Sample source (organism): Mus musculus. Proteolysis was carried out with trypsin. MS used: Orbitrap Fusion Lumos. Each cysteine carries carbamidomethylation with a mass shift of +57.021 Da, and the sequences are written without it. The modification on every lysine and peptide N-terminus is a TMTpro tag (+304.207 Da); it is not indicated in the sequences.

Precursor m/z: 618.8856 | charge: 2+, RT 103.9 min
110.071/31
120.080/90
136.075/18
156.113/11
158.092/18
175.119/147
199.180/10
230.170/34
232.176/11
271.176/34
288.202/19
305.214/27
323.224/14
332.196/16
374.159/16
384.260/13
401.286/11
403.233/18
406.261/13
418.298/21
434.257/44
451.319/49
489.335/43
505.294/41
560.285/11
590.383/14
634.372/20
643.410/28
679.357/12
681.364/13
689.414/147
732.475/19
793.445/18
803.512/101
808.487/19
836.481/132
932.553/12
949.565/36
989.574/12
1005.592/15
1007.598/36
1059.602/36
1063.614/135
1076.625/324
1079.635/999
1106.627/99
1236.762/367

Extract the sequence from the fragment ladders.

A precursor at m/z 618.8856 with charge 2+ means a neutral mass of 1235.757 Da.

y series, read from the C-terminus, starting from water plus a proton (19.018):
y1 175.119: +156.101 = R
y2 288.202: +113.083 = L/I
y3 401.286: +113.084 = L/I
y? 732.475: +331.189 = an open gap
y? 803.512: +71.037 = A
Difference between MH+ and the last y ion: 433.25 = E with the terminal +304.21

b ladder as read from the N-terminus, with a proton (1.007) as the base:
b1 434.257: +433.250 = E with the terminal +304.21
b2 505.294: +71.037 = A
b4 689.414: +184.120 = perhaps A + L/I (order unknown)
b5 836.481: +147.067 = F
b6 949.565: +113.084 = L/I
Taking water and the last b ion from MH+ leaves 269.19 = perhaps L/I + R (order unknown)

Combined: EA{184.120}FLLR. These steps give only the mass of each gap. Leu and Ile weigh the same, so both are written L.

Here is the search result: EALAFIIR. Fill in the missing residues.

The gap of 184.120 is LA, calculated 184.121.
The whole peptide comes to 1235.756 Da, against 1235.757 measured.

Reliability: very high
Ions assigned:
immonium F	120.080
y1-NH3+	158.092
y1+	175.119
y2-NH3+	271.176
y2+	288.202
tag ion	305.214
LAF internal	332.196
y3-NH3+	384.260
y3+	401.286
ALAF internal	403.233
a1+	406.261
b1+	434.257
b2+	505.294
a3+	590.383
b4+	689.414
y6+	732.475
y7+	803.512
a5+	808.487
b5+	836.481
b6+	949.565
prec+	1236.762